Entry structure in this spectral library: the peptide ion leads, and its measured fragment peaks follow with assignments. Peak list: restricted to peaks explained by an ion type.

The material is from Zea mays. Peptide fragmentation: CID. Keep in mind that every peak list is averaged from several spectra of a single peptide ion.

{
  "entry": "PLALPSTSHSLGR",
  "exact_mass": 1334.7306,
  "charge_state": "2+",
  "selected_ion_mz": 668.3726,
  "mz": [183.149,211.141,232.141,282.177,283.185,367.264,395.256,432.250,471.237,527.777,569.301,656.335,659.352,757.385,767.426,844.423,923.441,924.440,941.465,1054.548,1125.595,1238.671],
  "intensity": [4,5,2,24,4,7,12,8,15,6,4,7,7,2,2,8,4,5,100,12,17,4],
  "annotation": ["a2","b2","y2","b3","b3 iso1","a4","b4","y4","y9^2","y10^2","y5","y6","precursor-18^2","y7","b8","y8","y9-18","y9-17","y9","y10","y11","y12"]
}
Confidence: 0.99

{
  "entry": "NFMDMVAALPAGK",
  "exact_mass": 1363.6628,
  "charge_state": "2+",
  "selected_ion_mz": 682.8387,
  "mz": [234.120,262.114,372.220,373.217,393.152,485.305,508.178,556.336,622.188,627.378,639.219,710.289,726.440,738.285,809.323,857.478,972.503,1103.539],
  "intensity": [28,30,100,12,23,41,50,48,13,82,17,9,44,20,15,31,82,71],
  "annotation": ["a2","b2","y4","y4 iso1","b3","y5","b4","y6","b5-17","y7","b5","a6","y8","b6","b7","y9","y10","y11"]
}
Confidence: 0.99